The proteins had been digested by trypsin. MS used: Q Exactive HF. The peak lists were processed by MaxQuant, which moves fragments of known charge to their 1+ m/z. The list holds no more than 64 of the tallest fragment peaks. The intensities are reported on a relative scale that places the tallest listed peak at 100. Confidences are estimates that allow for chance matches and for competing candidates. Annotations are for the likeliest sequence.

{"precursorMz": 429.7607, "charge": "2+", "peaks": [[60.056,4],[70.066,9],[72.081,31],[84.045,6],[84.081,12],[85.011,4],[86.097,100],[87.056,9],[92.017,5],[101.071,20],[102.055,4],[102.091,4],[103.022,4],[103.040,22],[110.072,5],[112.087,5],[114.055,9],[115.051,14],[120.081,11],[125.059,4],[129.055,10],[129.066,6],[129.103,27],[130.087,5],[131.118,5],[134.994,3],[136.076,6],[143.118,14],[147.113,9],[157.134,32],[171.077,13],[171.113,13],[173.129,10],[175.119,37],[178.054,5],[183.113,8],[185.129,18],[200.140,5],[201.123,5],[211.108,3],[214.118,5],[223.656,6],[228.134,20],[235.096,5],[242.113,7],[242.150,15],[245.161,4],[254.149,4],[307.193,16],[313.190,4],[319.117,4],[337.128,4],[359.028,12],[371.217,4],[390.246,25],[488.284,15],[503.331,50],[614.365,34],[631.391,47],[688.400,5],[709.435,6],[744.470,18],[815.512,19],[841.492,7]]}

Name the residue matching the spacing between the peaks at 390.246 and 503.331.
The peaks are 113.085 apart, matching leucine or isoleucine (L/I) with residue mass 113.084.

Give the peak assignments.
y1 +K	147.113
y3 +RS	390.246
y4 +L	503.331
y5 +Q	631.391
y6 +I	744.470
b2 +NI	228.134
b5++ +QLR	313.190
y1-H2O	129.103
y1-NH3	130.087
y5-NH3	614.365
y5-H2O++	307.193
b2-NH3	211.108
a1	87.056
a2	200.140
internal IQ	242.150
imm(Q-NH3)	84.045
imm(K-NH3)	84.081
imm(L/I)	86.097
imm(Q)	101.071
imm(R-NH3)	112.087

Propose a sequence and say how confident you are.
NIQLRSK
Estimated probability: 85%
Next best: none close

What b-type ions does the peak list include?
b2 and b5.

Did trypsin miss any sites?
Yes, 1: after R5.

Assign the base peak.
m/z 86.097 is imm(L/I): the immonium ion of leucine or isoleucine.